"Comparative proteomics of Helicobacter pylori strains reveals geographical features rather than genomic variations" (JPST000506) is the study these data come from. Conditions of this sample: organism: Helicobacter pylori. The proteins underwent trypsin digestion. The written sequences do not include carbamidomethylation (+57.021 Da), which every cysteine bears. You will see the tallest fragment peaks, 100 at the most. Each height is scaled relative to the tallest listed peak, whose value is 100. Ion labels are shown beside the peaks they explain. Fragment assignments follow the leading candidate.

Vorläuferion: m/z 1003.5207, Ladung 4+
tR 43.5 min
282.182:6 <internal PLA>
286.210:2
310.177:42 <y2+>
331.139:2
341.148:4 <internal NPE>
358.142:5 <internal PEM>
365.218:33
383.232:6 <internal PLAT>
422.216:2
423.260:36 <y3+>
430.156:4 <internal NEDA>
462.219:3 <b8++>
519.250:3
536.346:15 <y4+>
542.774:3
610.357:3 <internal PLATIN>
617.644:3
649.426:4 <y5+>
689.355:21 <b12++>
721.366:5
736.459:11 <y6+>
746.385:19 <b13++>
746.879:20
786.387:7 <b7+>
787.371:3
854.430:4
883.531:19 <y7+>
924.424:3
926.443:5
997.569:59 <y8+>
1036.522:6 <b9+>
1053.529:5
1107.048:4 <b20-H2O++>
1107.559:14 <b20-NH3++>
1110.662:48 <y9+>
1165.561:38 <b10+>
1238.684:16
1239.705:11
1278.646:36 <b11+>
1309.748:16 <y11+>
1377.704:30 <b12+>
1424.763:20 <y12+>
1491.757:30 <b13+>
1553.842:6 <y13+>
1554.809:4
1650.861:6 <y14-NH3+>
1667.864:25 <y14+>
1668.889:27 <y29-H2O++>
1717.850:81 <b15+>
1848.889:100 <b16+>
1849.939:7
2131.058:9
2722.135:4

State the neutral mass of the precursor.
Take the m/z, subtract 1.00728, multiply what remains by 4, and you get 4010.054 Da.

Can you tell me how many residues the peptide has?
Residue count: 35.

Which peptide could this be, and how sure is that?
1. ARDLNSEHIEIVNPEMPLATINEDAQLNFSLIIYK, confident, 99%

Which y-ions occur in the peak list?
y2, y3, y4, y5, y6, y7, y8, y9, y11, y12, y13 and y14.

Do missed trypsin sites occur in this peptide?
Number missed: 1, directly after R2.

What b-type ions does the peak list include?
b7, b8, b9, b10, b11, b12, b13, b15 and b16.